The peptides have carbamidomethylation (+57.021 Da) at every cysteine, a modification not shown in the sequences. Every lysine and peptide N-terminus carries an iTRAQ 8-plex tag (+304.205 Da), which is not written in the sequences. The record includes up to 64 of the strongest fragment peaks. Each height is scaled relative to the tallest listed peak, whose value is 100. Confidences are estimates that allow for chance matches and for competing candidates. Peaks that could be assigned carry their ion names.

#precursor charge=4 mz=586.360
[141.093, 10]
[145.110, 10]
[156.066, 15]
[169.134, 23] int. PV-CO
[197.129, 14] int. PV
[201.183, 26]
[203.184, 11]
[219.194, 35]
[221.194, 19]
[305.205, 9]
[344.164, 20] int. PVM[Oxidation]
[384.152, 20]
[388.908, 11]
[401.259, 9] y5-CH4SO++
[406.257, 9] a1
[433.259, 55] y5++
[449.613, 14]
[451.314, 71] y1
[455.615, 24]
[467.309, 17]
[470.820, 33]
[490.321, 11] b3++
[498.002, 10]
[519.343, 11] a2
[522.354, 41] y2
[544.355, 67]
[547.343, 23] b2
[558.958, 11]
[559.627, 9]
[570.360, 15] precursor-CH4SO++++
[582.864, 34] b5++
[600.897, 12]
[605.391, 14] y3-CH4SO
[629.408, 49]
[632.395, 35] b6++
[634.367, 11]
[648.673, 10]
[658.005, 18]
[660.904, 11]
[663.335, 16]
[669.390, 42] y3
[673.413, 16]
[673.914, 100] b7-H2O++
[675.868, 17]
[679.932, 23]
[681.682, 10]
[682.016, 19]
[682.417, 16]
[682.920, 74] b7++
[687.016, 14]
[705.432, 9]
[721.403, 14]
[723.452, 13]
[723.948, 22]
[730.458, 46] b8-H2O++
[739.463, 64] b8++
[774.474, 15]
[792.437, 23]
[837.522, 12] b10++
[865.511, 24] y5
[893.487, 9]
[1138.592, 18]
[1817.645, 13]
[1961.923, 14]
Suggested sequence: EIKNAVTIPVM[Oxidation]AK
Posterior probability: 0.99
Modified residues: oxidation on M11 | Chemical formula: C84[13C]21H184N25[15N]3O28S | Explained intensity: 50% | Observed mass: 2341.411 Da | Order not shown by the fragments: E1-I2, N4-A5, P9-V10

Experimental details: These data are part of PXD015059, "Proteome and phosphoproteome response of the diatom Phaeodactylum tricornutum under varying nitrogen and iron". The sample analysed here came from Phaeodactylum tricornutum. Experimental condition: material: cells; fraction: fraction 3. For these measurements the instrument was LTQ Orbitrap Velos.